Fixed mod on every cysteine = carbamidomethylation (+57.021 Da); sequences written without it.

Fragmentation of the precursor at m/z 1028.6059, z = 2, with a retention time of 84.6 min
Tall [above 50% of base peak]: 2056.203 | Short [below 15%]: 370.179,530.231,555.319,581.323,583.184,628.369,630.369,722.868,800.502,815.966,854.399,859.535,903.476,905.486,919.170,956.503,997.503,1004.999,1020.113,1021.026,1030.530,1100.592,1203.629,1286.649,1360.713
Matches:
* KGESLLSSTPVVVLSTILGR	low, 60%
Matched peaks: b6 628.369, b9 903.476, precursor 2056.203

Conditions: This sample is of Flavobacterium johnsoniae origin. Conditions of this sample: medium: CYE medium. Proteins were subjected to digestion with trypsin. Acquisition was done on timsTOF Pro.